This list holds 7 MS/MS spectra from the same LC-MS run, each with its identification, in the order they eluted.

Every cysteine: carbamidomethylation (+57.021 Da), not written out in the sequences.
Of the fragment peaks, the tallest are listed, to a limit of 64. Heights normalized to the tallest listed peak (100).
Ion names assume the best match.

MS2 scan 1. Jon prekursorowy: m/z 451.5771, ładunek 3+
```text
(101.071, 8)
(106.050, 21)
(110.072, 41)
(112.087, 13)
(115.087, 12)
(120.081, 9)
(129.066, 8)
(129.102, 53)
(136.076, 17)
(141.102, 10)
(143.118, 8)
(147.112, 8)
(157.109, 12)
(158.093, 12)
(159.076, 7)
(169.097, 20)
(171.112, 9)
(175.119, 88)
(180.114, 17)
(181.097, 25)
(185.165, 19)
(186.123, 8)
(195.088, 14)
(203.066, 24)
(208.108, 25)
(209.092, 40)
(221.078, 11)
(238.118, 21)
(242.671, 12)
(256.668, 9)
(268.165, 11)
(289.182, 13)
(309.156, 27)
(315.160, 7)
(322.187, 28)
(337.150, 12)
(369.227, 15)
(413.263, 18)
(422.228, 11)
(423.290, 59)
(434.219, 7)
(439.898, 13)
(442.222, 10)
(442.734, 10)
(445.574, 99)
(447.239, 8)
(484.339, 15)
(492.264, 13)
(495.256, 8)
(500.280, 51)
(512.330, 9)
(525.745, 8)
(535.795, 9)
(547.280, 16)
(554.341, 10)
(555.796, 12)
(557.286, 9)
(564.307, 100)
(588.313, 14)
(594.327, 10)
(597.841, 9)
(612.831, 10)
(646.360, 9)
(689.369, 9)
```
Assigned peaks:
  564.307 y10++
  445.574 p-H2O+++
  175.119 y1
  500.280 y8++
  110.072 immonium H
  209.092 b2-NH3
  208.108 b2-H2O
  195.088 GH internal
  492.264 b6-H2O
  289.182 y4++
  112.087 immonium R-NH3
  158.093 y1-NH3
  157.109 y1-H2O
  337.150 b4-NH3
  555.796 y10-NH3++
  422.228 y6++
  442.222 y7-NH3++
  612.831 y11++
  535.795 y9++
  120.081 immonium F
  171.112 AV internal
  689.369 y5-NH3
  101.071 a1
  129.066 GA internal
  143.118 AV-CO internal
  315.160 b7-H2O++
Putative peptide: QPGAVGHEVFRR (99%)

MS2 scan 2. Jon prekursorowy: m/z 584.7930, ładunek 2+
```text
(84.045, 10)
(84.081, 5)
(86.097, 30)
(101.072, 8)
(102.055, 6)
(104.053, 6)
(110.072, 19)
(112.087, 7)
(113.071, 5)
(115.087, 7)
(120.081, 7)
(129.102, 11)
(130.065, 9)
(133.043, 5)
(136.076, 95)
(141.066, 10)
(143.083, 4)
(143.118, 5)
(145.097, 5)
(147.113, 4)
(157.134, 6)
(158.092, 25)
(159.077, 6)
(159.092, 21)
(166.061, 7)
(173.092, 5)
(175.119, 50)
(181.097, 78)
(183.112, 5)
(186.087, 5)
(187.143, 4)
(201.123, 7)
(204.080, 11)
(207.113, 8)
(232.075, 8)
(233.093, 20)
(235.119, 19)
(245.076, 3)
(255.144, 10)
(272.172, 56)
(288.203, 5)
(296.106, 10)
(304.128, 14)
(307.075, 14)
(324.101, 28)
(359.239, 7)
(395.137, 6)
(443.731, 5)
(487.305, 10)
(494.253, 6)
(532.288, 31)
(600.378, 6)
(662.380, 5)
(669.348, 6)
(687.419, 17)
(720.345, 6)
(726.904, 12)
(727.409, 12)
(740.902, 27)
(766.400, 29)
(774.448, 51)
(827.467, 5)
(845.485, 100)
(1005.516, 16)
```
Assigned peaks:
  845.485 y8
  136.076 immonium Y
  774.448 y7
  175.119 y1
  86.097 immonium L/I
  324.101 b2
  158.092 y1-NH3
  687.419 y6
  1005.516 y9
  204.080 CA-CO internal
  296.106 a2
  141.066 AS-H2O internal
  84.045 immonium Q-NH3
  487.305 y4
  101.072 immonium Q
  232.075 CA internal
  112.087 immonium R-NH3
  201.123 SL internal
  359.239 y3
  395.137 b3
  494.253 y9-H2O++
  600.378 y5
  159.077 AS internal
  827.467 y8-H2O
  133.043 immonium C(cam)
  183.112 SL-H2O internal
  288.203 y2
Putative peptide: YCASSLQAIR (99%)

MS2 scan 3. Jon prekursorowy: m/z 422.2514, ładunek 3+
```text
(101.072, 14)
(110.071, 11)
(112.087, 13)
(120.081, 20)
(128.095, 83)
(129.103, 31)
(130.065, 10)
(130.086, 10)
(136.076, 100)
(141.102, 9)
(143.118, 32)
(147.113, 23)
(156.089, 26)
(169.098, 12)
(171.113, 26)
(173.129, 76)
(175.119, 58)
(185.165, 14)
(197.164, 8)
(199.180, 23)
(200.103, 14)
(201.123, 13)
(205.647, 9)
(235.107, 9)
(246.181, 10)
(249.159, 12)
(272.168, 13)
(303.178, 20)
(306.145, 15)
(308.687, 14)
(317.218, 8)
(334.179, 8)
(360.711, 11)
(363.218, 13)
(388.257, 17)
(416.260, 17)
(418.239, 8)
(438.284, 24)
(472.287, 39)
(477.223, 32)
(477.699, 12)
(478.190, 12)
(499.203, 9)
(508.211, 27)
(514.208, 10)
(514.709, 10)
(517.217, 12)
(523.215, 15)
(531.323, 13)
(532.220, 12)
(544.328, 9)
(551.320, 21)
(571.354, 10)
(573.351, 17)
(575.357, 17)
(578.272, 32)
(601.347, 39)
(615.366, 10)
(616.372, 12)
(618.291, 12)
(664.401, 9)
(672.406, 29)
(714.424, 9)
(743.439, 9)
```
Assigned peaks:
  136.076 immonium Y
  601.347 b5
  129.103 y1-H2O
  438.284 b4
  147.113 y1
  551.320 y5
  388.257 y4
  573.351 a5
  306.145 YAA internal
  112.087 immonium R-NH3
  246.181 y2
  130.086 y1-NH3
  664.401 y6
  714.424 b6
  317.218 y3
Putative peptide: ARPLYLYAAVK (99%)

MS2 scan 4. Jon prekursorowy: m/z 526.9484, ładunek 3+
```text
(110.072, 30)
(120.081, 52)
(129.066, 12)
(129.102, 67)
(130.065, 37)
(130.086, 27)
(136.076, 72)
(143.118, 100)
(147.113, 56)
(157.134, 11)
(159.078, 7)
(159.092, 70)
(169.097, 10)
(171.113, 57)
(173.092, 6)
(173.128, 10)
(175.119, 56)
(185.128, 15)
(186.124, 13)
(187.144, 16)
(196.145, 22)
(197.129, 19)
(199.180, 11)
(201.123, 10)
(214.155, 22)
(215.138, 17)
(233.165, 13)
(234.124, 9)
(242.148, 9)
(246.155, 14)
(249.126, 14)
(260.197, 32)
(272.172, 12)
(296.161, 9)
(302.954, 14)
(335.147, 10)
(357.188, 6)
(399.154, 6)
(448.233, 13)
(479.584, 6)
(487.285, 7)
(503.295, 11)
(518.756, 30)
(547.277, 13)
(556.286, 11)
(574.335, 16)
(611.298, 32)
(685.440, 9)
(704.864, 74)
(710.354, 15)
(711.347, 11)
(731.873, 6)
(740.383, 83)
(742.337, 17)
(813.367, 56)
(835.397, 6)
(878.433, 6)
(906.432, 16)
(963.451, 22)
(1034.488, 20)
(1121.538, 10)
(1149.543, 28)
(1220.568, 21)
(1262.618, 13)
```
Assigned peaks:
  143.118 a2
  740.383 y13++
  704.864 y12++
  136.076 immonium Y
  159.092 immonium W
  129.102 y1-H2O
  171.113 b2
  147.113 y1
  260.197 y2
  130.086 y1-NH3
  574.335 y5
  906.432 b8
  129.066 AG internal
  503.295 y4
  159.078 GT internal
  878.433 a8
  731.873 y13-NH3++
Putative peptide: VAGTEREYVAGWIK (99%)

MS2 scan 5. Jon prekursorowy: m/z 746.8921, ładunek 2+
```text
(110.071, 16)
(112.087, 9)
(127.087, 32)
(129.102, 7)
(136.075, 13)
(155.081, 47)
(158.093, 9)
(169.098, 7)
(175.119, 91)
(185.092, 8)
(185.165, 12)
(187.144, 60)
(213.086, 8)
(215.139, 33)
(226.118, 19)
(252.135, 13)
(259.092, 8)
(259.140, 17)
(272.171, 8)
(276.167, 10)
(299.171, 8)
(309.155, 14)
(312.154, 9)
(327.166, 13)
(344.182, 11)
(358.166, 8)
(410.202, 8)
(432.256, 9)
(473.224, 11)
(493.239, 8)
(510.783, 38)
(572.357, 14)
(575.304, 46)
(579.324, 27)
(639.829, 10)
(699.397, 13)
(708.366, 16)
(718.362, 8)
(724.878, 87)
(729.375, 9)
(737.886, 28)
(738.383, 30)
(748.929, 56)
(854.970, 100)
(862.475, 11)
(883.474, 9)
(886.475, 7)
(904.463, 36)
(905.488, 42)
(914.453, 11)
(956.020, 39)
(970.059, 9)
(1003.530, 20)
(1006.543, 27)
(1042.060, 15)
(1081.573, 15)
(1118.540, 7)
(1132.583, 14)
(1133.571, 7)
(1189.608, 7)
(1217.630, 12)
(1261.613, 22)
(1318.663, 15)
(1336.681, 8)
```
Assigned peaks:
  175.119 y1
  187.144 a2
  575.304 y10++
  510.783 y9++
  904.463 y8-NH3
  215.139 b2
  738.383 p-NH3++
  737.886 p-H2O++
  579.324 y5
  1261.613 y11-NH3
  1003.530 y9-NH3
  259.140 y2-NH3
  708.366 y6
  1318.663 b12
  1132.583 y10-NH3
  914.453 b8
  473.224 b4
  344.182 b3
  276.167 y2
  639.829 y11++
  112.087 immonium R-NH3
  432.256 y4
  158.093 y1-NH3
  259.092 EE internal
  1118.540 b10
Putative peptide: TLEEVGREFGVTR (99%)

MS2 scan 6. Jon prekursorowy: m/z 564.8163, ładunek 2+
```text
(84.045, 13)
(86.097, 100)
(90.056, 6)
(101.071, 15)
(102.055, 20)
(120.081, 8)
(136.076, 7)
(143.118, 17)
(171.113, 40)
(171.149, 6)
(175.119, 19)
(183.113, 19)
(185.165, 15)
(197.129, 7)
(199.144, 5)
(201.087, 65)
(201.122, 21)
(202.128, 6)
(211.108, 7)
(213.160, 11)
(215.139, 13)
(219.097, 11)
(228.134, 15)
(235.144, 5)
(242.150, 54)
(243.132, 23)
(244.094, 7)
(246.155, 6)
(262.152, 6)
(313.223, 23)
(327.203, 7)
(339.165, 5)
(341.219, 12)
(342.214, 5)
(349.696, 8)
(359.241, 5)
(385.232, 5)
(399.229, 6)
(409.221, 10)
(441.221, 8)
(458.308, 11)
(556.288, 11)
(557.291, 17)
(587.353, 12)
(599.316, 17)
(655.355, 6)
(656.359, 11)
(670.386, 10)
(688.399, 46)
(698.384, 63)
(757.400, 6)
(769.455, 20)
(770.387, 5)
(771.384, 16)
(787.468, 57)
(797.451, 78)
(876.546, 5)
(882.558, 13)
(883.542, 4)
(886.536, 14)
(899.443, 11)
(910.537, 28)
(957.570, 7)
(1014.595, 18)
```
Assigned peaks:
  86.097 immonium L/I
  797.451 b7
  201.087 y2-H2O
  698.384 b6
  910.537 b8
  102.055 a1
  769.455 a7
  599.316 b5
  84.045 immonium E-H2O
  219.097 y2
  670.386 a6
  349.696 b6++
  399.229 b7++
  90.056 y1
Putative peptide: ERDVVVVLEA (98%)
Likely co-fragmented peptide: IGAVVTEVLAR [z=2] - b2 171.113, y1 175.119, b3 242.150, y2 246.155, b4 341.219, y3 359.241, y4 458.308, y5 587.353, y6 688.399, y7 787.468, y8 886.536, y9 957.570, y10 1014.595

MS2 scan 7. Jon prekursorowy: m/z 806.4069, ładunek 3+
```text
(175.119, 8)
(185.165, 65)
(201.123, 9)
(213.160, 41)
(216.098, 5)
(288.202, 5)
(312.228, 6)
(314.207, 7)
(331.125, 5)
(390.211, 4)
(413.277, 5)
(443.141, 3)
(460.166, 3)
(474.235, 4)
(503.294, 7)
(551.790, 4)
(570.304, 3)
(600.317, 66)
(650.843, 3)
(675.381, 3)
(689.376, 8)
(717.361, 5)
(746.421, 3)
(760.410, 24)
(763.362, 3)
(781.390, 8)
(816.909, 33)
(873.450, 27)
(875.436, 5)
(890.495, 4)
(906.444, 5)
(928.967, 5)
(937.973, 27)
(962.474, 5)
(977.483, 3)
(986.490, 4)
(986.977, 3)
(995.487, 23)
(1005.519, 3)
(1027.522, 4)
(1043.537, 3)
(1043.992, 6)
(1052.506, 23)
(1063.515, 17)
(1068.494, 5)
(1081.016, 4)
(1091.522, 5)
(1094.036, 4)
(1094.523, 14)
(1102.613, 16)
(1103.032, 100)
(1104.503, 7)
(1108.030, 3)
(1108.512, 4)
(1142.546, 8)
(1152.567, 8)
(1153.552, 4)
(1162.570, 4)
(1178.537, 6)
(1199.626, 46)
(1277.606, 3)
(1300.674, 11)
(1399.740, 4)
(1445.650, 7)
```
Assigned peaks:
  1103.032 y19++
  185.165 a2
  213.160 b2
  816.909 y14++
  873.450 y15++
  937.973 y16++
  760.410 y6
  1052.506 y18++
  995.487 y17++
  1063.515 y9
  1094.523 y19-NH3++
  201.123 VT internal
  781.390 y13++
  1152.567 y20++
  689.376 y5
  175.119 y1
  503.294 y4
  314.207 b3
  1178.537 y10
  1043.992 y18-NH3++
  875.436 y7
  962.474 y8
  717.361 y12++
  928.967 y16-H2O++
  331.125 TND internal
  216.098 TN internal
  1094.036 y19-H2O++
  390.211 y3
  986.490 y17-H2O++
  460.166 TNDE internal
  1277.606 y11
  986.977 y17-NH3++
Putative peptide: LVTNDEIAQRVDTSDAWIQSR (99%)
Likely co-fragmented peptide: QVGQTGIPVYNVANACATGATAVR [z=3] - y7 675.381, y8 746.421, y9 906.444, y10 977.483, y11 1091.522, y12 1162.570

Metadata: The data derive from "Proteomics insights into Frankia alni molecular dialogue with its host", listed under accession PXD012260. The sample was sourced from Frankia alni ACN14a. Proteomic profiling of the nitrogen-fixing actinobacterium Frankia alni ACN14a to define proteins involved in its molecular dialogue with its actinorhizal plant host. Experimental condition: strain: ACN14a. Enzymatic digestion was performed using trypsin. Analysis was carried out on Q Exactive.